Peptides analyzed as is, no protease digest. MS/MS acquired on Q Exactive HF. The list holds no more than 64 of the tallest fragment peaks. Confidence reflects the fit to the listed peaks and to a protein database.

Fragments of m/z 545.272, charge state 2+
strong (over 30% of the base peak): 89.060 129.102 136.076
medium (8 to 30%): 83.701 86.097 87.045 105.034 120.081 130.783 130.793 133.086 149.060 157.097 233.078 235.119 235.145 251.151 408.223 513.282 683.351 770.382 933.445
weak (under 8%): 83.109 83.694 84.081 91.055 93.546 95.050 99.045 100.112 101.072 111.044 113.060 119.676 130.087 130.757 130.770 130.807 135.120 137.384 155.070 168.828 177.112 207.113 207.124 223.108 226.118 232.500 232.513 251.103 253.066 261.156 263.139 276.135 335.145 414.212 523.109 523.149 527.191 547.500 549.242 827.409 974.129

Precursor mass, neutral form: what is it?
First m/z − 1.00728, then × 2: 1088.529 Da.

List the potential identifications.
GVYSFQFNK - 99%

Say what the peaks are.
261.156 y2; 408.223 y3; 683.351 y5; 770.382 y6; 933.445 y7; 157.097 b2; 130.087 y1-NH3; 129.102 a2; 84.081 immonium K-NH3; 101.072 immonium Q; 120.081 immonium F; 136.076 immonium Y

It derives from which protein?
RNA-binding motif, single-stranded-interacting protein 2 (RBMS2, Q15434), residues 399 to 407.

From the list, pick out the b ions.
b2.